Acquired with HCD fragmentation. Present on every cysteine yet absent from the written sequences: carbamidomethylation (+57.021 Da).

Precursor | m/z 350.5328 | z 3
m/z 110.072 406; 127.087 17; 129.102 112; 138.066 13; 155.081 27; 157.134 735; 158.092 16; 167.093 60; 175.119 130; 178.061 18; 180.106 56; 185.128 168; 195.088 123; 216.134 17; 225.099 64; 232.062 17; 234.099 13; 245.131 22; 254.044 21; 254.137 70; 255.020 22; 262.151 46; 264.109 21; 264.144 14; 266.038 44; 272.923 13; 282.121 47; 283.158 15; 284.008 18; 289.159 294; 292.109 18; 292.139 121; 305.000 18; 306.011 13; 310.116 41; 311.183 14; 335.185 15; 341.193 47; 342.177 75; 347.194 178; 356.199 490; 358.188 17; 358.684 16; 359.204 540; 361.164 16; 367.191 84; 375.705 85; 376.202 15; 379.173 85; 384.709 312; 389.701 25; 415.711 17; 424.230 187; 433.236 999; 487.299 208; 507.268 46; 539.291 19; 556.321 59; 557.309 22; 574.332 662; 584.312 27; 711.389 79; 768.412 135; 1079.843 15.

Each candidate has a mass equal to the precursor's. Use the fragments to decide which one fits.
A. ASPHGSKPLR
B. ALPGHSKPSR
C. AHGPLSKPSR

It is B, ALPGHSKPSR.

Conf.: almost certain, 99%
Fragment ions: 433.236 -> y(8)++, 157.134 -> a(2), 574.332 -> y(5), 359.204 -> y(3), 356.199 -> y(6)++, 110.072 -> imm(H), 384.709 -> y(7)++, 289.159 -> y(8)+++, 487.299 -> y(4), 424.230 -> y(8)-H2O++, 347.194 -> y(6)-H2O++, 185.128 -> b(2), 768.412 -> y(7), 175.119 -> y(1), 195.088 -> GH internal, 292.139 -> PGH internal, 379.173 -> PGHS internal, 375.705 -> y(7)-H2O++, 711.389 -> y(6), 342.177 -> y(3)-NH3, 225.099 -> HS internal, 167.093 -> GH-CO internal, 556.321 -> y(5)-H2O, 180.106 -> y(3)++, 282.121 -> GHS internal, 341.193 -> y(3)-H2O, 262.151 -> y(2), 507.268 -> PGHSK internal, 155.081 -> PG internal, 557.309 -> y(5)-NH3, 264.109 -> GHS-H2O internal, 127.087 -> PG-CO internal, 216.134 -> SK internal, 158.092 -> y(1)-NH3